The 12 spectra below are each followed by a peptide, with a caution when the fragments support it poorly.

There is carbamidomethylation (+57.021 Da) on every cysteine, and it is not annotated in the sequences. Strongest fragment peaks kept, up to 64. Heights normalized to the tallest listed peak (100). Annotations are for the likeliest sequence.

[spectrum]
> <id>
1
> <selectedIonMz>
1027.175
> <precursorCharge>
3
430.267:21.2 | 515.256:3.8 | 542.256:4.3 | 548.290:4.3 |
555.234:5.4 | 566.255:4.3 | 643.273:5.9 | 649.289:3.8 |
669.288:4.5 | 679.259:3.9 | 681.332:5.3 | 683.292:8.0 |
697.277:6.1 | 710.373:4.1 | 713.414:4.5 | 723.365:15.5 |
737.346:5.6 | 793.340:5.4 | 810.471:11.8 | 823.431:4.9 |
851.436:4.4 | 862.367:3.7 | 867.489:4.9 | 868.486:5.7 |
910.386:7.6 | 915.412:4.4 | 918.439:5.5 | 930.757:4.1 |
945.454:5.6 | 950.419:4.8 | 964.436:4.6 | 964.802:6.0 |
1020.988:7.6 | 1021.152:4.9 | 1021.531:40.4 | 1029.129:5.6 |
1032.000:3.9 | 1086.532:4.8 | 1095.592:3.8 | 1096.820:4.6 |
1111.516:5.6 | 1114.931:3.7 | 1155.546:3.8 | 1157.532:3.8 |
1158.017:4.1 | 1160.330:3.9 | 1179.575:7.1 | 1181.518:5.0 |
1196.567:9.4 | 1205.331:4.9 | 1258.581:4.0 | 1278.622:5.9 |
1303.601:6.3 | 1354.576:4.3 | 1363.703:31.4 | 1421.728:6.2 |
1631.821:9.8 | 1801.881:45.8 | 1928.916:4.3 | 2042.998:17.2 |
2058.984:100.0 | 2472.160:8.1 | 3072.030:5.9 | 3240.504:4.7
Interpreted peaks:
ion	m/z
y4	430.267
y11^2+	548.290
y15^2+	710.373
y7	713.414
b8	723.365
y8	810.471
a9	823.431
b9	851.436
y9	867.489
y22-H2O^2+	1020.988
prec-H2O^3+	1021.152
b11	1021.531
y23^2+	1086.532
y11	1095.592
b14	1278.622
y17	1631.821
y19	1801.881
y21-NH3	1928.916
y22	2058.984
Proposed peptide: GIP[Oxidation]GPVGEQGLP[Oxidation]GSP[Oxidation]GPDGPP[Oxidation]GPMGPP[Oxidation]GLP[Oxidation]GLK
Probability correct: 35%

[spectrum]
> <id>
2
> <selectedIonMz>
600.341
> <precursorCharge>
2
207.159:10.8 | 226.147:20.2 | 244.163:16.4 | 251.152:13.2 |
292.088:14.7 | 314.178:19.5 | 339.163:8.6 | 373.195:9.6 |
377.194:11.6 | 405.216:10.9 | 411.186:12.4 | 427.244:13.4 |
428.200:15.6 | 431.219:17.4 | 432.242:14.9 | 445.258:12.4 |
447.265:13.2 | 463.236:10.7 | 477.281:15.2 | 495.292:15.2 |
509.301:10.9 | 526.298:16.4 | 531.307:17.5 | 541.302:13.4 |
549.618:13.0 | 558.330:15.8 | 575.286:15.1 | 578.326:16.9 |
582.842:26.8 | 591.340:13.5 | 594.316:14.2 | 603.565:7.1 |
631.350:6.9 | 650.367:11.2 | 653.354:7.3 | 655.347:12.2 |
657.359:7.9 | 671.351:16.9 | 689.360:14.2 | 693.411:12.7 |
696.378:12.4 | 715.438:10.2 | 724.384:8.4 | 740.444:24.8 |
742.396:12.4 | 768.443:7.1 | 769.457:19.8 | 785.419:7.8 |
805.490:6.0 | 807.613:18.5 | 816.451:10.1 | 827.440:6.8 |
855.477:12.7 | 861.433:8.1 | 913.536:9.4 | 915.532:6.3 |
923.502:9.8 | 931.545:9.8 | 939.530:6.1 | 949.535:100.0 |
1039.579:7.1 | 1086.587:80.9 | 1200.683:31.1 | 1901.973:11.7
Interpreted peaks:
ion	m/z
y2	244.163
b2	251.152
b4-H2O	377.194
int(GSLF)	405.216
y4	432.242
prec-H2O^2+	591.340
b6	655.347
a7	740.444
b7	768.443
y7	805.490
b8	855.477
y9	949.535
y10	1086.587
Proposed peptide: LHGSLFLSTPK
Probability correct: 99%
Formula: C56H90N14O15
Share of listed intensity explained: 33%
Bonds covered: 7 of 10
Protein: L-lactate dehydrogenase C chain (Ldhc, P00342)
Species: Mus musculus
Specificity: one end was not made by the enzyme
Residues whose order the peaks leave open: G3-S4, L5-F6, P10-K11

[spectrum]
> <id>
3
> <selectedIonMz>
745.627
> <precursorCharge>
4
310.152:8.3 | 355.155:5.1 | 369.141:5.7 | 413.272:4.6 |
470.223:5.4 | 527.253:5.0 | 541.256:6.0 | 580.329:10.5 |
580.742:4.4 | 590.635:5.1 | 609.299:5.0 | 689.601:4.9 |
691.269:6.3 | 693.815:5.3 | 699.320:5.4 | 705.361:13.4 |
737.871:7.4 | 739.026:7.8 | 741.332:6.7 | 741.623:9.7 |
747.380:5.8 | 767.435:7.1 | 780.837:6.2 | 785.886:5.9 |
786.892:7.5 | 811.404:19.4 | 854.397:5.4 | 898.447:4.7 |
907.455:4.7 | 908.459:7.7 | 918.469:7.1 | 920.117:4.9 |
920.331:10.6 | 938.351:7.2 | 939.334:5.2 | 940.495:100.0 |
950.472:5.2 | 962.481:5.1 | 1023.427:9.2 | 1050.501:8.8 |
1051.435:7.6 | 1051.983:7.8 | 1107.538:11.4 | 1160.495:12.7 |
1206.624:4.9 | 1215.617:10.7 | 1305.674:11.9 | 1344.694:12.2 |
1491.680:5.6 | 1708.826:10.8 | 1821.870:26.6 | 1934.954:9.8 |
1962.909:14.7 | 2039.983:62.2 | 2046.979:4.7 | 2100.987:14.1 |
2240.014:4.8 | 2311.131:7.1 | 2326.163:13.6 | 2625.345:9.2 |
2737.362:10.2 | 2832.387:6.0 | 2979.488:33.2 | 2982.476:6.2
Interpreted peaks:
ion	m/z
b3	355.155
int(SVLL)	413.272
int(PTGVD)	470.223
b5	541.256
b17^3+	609.299
y12^2+	705.361
b7	767.435
b14^2+	785.886
y24^3+	918.469
y7	940.495
y18^2+	1050.501
y17	1962.909
b19	2039.983
y20	2326.163
y23	2625.345
prec	2979.488
Proposed peptide: PEQSVLLLHACAHNPTGVDPRPEQWK
Probability correct: 90%
Formula: C131H203N39O39S
Share of listed intensity explained: 44%
Bonds covered: 10 of 25
Protein: Aspartate aminotransferase, mitochondrial (Got2, P05202)
Species: Mus musculus
Specificity: one end was not made by the enzyme
Residues whose order the peaks leave open: P1-E2, S4-V5, A10-N14, P15-G17, V18-D19, P20-K26

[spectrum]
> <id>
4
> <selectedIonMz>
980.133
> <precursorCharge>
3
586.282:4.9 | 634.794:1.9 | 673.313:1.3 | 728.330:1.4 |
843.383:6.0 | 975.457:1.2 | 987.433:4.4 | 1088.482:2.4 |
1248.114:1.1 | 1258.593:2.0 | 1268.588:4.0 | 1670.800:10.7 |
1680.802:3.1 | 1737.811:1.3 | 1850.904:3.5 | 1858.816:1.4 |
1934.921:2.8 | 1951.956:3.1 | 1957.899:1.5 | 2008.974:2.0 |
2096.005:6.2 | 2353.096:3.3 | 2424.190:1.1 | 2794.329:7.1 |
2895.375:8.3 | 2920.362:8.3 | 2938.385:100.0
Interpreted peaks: no ion series assigned
Proposed peptide: unassigned

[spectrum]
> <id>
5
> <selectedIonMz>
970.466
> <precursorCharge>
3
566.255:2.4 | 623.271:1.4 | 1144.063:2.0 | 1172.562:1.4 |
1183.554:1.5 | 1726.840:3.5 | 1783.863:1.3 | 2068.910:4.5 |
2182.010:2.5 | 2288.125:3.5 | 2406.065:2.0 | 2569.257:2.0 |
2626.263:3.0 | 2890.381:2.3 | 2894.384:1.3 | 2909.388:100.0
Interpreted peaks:
ion	m/z
b6	566.255
b7	623.271
y21^2+	1144.063
y22^2+	1172.562
b13	1183.554
y15	1726.840
y16	1783.863
b24	2406.065
y24	2569.257
y25	2626.263
prec	2909.388
Proposed peptide: GPEGPQGPP[Oxidation]GHVGPPGPDECEILDIIMK
Probability correct: 35%

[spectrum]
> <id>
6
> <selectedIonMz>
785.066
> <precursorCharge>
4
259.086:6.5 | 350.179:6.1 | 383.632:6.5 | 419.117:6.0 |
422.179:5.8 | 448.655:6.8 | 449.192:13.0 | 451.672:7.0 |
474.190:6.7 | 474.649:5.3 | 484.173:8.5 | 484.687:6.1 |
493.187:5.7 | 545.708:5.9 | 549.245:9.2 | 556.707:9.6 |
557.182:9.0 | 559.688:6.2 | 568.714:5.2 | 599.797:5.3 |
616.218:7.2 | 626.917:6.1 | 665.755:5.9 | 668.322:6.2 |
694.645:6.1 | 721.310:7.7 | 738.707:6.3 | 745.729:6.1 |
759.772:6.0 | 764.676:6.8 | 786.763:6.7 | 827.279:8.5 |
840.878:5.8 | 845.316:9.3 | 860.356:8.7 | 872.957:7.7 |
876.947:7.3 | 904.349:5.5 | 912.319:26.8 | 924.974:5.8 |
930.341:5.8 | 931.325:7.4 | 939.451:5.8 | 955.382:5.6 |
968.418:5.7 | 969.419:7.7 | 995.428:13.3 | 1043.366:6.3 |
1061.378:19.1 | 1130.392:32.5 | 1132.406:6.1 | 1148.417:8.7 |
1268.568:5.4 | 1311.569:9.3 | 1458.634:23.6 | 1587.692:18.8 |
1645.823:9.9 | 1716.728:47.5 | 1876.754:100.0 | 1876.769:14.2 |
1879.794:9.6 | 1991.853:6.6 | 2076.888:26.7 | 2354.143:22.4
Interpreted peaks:
ion	m/z
y7^2+	449.192
y12-NH3^2+	721.310
b8-H2O	912.319
b8	930.341
y8	968.418
y16^2+	995.428
b9-H2O	1043.366
b9	1061.378
b10-H2O	1130.392
b10	1148.417
y11	1311.569
y12	1458.634
y13	1587.692
y14	1716.728
y15	1876.754
y17	2076.888
Proposed peptide: STCHNQN[Deamidated]SMSICEEFSQQADDKGCFR
Probability correct: 35%
Next best: STCHN[Deamidated]QNSMSICEEFSQQADDKGCFR, 35%; STCHNQ[Deamidated]NSMSICEEFSQQADDKGCFR, 15%
These differ only in where the modification sits.
Protein: Pregnancy zone protein (Pzp, Q61838)
Species: Mus musculus

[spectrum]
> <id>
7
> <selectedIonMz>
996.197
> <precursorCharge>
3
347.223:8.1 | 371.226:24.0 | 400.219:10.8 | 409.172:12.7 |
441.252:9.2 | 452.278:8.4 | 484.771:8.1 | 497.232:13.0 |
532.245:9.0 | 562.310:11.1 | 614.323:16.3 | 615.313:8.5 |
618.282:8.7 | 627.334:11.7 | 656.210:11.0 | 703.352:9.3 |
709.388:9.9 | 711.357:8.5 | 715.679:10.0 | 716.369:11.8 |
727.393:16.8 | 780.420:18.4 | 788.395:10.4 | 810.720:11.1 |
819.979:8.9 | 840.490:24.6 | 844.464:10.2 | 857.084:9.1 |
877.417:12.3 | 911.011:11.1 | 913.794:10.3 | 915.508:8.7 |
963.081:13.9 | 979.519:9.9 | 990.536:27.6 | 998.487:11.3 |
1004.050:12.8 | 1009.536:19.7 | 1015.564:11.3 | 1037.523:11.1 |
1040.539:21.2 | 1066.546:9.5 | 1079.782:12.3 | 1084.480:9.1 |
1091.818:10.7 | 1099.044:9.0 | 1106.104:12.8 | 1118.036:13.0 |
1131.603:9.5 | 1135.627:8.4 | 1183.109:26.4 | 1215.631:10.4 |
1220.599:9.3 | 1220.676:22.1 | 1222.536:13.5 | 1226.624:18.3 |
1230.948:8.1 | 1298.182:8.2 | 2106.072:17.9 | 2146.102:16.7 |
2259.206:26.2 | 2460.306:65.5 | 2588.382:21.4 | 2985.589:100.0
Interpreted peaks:
ion	m/z
y3	347.223
b6	614.323
b7-H2O	709.388
b7	727.393
y14^2+	780.420
b8	840.490
y15^2+	844.464
y9	979.519
b18^2+	1004.050
y18^2+	1009.536
y11	1220.676
y19	2146.102
y20	2259.206
prec	2985.589
Proposed peptide: VADIQSLLQSNEKPLELQVMESSVLSK with an M+1 precursor
Probability correct: 90%
Formula: C129H221N33O45S
Share of listed intensity explained: 32%
Bonds covered: 9 of 26
Protein: Nesprin-2 (Syne2, Q6ZWQ0)
Species: Mus musculus
Residues whose order the peaks leave open: V1-S6, S10-E12, P14-E16, L17-Q18, V19-V24, L25-K27

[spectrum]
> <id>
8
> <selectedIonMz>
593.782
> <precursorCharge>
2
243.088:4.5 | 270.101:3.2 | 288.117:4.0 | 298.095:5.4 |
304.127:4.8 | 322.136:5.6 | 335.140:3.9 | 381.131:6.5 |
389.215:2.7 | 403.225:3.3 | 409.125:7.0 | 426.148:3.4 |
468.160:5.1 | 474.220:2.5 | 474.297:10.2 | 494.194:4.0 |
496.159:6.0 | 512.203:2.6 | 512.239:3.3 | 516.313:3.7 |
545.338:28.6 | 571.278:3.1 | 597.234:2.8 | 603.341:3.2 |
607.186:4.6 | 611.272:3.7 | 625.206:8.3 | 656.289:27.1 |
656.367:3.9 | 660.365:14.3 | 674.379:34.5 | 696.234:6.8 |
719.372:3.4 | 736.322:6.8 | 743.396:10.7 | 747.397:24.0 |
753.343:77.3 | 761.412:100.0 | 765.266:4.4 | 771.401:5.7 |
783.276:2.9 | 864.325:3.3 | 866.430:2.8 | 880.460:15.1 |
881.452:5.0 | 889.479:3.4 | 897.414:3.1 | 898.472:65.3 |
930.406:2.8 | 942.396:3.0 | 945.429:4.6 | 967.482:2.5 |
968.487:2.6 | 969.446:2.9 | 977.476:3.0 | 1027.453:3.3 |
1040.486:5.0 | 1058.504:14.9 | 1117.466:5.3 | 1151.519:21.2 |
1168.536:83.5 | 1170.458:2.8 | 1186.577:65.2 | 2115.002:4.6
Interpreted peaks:
ion	m/z
int(CH-CO)	270.101
int(SEA)	288.117
int(CH)	298.095
b3-NH3	409.125
b3	426.148
y4	474.297
b4-NH3	496.159
y5	545.338
b5-NH3	625.206
y6-H2O	656.367
y6	674.379
b6-NH3	696.234
y7-H2O	743.396
y7	761.412
b7-NH3	783.276
y8-H2O	880.460
y8-NH3	881.452
y8	898.472
y9-H2O	1040.486
y9	1058.504
Proposed peptide: QCHSEASVLR
Probability correct: 99%
Formula: C47H79N17O17S
Share of listed intensity explained: 43%
Bonds covered: 6 of 9
Protein: Acrosin-binding protein (Acrbp, Q3V140)
Species: Mus musculus
Specificity: one end was not made by the enzyme
Residues whose order the peaks leave open: S7-R10

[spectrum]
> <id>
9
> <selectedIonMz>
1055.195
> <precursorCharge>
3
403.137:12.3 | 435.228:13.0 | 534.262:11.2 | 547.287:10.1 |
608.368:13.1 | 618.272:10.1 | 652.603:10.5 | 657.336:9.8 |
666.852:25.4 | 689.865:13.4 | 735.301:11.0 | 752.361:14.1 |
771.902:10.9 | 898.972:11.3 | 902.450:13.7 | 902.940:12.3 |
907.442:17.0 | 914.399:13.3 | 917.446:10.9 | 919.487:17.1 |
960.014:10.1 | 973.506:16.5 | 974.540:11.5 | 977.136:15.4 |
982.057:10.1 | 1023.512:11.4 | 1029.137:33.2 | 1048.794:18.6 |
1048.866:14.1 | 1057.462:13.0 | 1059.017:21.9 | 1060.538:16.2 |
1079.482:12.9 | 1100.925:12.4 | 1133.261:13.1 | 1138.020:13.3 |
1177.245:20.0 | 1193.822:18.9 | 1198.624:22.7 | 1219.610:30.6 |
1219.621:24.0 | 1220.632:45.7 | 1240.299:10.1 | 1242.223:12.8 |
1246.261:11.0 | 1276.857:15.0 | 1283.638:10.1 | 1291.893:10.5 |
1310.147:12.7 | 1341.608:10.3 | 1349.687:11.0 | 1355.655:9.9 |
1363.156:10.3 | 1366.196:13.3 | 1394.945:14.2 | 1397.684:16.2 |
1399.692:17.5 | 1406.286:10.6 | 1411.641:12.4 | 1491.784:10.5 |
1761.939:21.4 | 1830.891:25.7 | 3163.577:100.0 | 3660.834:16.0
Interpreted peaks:
ion	m/z
y4	534.262
y11^2+	666.852
b14^2+	752.361
b17-H2O^2+	907.442
y8	1023.512
y21-H2O^2+	1198.624
y10	1219.610
y24^2+	1366.196
Proposed peptide: FDGILGM[Oxidation]GYPHISVNN[Deamidated]VLPVFDNLMQQK
Probability correct: 20%
Next best: FDGILGM[Oxidation]GYPHISVN[Deamidated]NVLPVFDNLMQQK, 15%; FDGILGM[Oxidation]GYPHISVNNVLPVFDNLMQQK with an M+1 precursor, 10%; FDGILGMGYP[Oxidation]HISVN[Deamidated]NVLPVFDNLMQQK, 5%

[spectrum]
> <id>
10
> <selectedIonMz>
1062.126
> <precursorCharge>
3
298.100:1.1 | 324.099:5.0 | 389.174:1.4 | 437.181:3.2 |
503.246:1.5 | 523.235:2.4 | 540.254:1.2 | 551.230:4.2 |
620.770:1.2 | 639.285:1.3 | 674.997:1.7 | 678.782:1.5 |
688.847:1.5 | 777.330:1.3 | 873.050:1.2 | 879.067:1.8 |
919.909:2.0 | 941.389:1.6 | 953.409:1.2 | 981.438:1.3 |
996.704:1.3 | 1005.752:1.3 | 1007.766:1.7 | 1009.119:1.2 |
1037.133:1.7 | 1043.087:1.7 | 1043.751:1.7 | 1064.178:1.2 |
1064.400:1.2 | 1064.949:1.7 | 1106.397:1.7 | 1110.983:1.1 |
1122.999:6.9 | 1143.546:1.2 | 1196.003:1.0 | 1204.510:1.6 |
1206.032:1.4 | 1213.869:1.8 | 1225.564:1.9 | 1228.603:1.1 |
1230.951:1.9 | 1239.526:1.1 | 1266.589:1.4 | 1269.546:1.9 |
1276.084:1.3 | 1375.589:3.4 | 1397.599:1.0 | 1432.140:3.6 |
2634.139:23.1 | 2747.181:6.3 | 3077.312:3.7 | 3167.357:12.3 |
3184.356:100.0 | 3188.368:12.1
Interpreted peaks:
ion	m/z
b2	324.099
b3	437.181
a4	523.235
b4	551.230
b6	777.330
y16^2+	953.409
y25^3+	1007.766
y19^2+	1122.999
y20-NH3^2+	1196.003
y20^2+	1204.510
y10	1239.526
y22	2634.139
b25-H2O	3077.312
prec	3184.356
Proposed peptide: YCLNPEYPELSEPTHN[Deamidated]HHPHNYYNSA
Probability correct: 50%
Next best: YCLNPEYPELSEPTHNHHPHN[Deamidated]YYNSA, 15%; YCLNPEYPELSEPTHNHHPHNYYN[Deamidated]SA, 15%
These differ only in where the modification sits.

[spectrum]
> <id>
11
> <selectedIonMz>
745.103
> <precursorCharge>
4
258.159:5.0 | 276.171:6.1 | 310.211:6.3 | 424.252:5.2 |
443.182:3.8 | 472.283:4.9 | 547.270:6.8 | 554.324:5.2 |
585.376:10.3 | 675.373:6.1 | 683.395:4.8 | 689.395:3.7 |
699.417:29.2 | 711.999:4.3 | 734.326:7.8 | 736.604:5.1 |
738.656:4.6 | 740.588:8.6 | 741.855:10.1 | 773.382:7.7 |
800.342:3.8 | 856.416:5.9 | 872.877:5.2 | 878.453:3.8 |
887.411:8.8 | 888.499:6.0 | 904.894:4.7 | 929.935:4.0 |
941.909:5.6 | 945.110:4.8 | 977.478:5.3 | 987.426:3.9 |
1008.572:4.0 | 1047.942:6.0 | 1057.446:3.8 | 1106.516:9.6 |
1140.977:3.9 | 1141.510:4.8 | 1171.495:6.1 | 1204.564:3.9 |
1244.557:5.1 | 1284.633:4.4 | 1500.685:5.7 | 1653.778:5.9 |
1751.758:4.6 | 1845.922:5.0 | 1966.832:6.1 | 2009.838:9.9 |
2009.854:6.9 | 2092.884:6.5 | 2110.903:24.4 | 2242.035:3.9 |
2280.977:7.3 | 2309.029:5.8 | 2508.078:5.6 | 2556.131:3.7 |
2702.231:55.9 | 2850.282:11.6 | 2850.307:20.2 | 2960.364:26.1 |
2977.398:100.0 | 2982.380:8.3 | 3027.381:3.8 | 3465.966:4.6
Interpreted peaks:
ion	m/z
b2-H2O	258.159
b2	276.171
int(PVL)	310.211
int(PVLN)	424.252
b4	472.283
y5	547.270
b5	585.376
y6	675.373
b6	699.417
prec-H2O^4+	740.588
y7-NH3	773.382
b15^2+	887.411
y11	1204.564
y22-H2O^2+	1244.557
y17	2009.838
y18-H2O	2092.884
y18	2110.903
y24	2702.231
prec	2977.398
Proposed peptide: KFPVLNPATEEVICHVEEGDKADVDK and a calcium ion in place of two protons (+37.947 Da), position not fixed by the fragments
Probability correct: 40%

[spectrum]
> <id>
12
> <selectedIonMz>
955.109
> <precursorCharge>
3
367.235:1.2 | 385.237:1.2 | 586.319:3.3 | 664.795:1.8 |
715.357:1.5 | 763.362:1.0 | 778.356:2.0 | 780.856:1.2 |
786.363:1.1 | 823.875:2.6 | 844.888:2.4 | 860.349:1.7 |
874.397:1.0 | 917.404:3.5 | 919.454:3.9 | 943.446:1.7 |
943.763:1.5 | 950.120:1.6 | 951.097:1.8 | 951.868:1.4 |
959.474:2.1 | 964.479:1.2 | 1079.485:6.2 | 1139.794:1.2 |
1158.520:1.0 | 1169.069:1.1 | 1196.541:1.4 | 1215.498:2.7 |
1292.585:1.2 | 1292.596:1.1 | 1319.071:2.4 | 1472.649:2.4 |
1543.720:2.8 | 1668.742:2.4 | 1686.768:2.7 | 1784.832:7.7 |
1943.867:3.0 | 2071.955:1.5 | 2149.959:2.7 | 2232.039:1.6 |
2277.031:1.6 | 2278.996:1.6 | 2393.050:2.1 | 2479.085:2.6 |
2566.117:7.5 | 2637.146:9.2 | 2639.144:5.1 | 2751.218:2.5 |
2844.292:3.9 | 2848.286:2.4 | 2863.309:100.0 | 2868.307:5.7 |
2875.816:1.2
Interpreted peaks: no ion series assigned
Proposed peptide: unassigned

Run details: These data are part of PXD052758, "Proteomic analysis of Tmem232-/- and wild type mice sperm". The analysed material came from Mus musculus. The sample was digested using trypsin. Data were collected on timsTOF Pro. Fragment peaks have been charge-reduced to 1+ wherever their charge could be determined.